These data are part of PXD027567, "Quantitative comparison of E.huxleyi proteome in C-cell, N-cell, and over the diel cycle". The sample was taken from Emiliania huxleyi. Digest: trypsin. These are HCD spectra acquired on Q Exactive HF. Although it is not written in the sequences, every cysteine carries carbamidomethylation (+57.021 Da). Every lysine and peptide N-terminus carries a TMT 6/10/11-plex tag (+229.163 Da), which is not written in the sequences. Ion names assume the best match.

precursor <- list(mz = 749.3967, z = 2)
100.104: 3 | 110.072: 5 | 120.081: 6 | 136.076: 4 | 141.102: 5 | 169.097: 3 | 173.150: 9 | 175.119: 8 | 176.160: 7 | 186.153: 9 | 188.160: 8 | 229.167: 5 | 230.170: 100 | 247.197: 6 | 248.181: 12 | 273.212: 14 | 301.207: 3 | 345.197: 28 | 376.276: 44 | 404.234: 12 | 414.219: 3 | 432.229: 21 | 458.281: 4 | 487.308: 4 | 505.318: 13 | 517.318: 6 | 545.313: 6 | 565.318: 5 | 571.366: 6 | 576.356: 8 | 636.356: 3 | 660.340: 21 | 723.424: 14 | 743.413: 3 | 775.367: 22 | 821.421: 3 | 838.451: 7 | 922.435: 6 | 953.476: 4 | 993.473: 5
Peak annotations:
120.081,imm. F
230.170,intact tag
345.197,b1
376.276,y1
404.234,a2
414.219,b2-H2O
432.229,b2
487.308,y2-H2O
505.318,y2
517.318,a3
545.313,b3
576.356,y3
660.340,b4
723.424,y4
775.367,b5
821.421,y5-NH3
838.451,y5
922.435,b6
953.476,y6
993.473,b7
Match: DSIDDFAEK [firm, 99%]
Modifications: only the fixed ones | Elemental formula: C60[13C]8H106N12[15N]2O23 | Monoisotopic mass: 1496.7764 Da | Matched intensity: 73% | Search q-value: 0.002 | Precursor neutral mass: 1496.779 Da | Specificity: one end was not made by the enzyme | Order taken from the database: none